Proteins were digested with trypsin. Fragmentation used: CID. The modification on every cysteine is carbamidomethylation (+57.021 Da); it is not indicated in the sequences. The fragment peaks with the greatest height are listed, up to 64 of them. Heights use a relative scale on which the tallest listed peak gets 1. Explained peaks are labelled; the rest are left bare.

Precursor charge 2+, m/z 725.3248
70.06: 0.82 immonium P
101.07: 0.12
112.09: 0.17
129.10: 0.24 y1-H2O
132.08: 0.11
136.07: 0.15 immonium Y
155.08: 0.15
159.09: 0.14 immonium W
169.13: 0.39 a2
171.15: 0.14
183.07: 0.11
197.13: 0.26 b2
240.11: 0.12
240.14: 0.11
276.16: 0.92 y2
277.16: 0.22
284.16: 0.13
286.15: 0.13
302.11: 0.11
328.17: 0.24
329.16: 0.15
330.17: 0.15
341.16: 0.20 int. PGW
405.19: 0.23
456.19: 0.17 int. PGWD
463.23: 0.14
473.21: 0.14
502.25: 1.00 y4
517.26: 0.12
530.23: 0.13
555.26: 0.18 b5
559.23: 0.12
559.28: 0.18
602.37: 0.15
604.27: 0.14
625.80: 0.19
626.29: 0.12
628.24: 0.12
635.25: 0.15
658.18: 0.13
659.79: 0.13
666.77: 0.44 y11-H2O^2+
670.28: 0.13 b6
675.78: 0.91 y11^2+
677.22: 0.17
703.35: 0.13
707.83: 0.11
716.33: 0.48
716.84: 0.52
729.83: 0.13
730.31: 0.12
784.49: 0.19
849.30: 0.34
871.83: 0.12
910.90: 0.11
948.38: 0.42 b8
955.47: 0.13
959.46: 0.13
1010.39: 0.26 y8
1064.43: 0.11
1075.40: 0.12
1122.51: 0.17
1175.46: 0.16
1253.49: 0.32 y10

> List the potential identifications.
VPGWDDYDPEEK
Posterior probability: 90%
Lower-ranked matches: none found

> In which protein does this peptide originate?
Uncharacterized protein (HFX_5081, I3R9K6), residues 257 to 268 (not unique: other genes encoding it, 1).